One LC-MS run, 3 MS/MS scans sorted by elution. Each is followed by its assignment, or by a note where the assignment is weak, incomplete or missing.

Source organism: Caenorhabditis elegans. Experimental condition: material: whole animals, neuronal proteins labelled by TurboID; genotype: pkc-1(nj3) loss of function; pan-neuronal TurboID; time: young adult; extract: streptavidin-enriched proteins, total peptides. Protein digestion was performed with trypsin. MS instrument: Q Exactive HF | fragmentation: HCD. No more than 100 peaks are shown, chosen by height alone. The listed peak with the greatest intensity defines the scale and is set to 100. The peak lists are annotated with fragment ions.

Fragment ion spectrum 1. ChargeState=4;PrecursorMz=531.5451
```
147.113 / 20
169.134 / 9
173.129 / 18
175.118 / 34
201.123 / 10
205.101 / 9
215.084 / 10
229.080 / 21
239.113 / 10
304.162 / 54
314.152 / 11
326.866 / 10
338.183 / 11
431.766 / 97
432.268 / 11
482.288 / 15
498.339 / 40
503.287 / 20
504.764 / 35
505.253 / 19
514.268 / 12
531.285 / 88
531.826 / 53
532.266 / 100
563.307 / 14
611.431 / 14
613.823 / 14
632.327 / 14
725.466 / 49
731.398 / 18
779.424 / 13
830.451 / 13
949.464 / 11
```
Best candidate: none found

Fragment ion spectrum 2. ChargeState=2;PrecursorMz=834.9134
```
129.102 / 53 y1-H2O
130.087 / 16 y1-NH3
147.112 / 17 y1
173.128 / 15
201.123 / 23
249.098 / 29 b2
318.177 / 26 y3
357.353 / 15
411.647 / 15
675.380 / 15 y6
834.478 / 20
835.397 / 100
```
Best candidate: [-17.0265]-QHSNSNMVIMLIGNK - 90%
Error: -0.1 ppm | Intensity explained: 45%

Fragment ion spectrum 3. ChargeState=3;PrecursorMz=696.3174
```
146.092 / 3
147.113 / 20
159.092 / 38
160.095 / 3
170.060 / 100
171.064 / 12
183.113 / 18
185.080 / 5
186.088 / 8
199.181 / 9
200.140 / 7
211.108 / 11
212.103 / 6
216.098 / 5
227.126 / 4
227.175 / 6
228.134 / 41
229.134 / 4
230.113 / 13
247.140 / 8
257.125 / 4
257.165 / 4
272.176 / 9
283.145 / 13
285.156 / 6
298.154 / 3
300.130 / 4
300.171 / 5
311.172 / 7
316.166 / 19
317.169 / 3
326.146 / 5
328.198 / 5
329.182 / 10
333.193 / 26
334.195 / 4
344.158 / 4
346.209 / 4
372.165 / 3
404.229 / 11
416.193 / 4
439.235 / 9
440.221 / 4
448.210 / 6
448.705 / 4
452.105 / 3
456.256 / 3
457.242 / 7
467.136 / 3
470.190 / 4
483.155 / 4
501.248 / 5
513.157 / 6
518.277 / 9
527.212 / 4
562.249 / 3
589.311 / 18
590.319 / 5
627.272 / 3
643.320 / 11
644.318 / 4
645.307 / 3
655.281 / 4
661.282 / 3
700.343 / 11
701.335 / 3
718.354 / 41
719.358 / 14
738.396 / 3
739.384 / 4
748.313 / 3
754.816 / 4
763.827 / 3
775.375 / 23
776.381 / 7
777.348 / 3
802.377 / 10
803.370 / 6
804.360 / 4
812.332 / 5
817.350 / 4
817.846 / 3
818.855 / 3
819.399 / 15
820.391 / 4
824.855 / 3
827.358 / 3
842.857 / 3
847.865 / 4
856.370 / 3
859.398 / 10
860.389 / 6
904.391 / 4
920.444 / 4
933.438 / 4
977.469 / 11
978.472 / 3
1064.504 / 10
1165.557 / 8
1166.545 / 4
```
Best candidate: not identified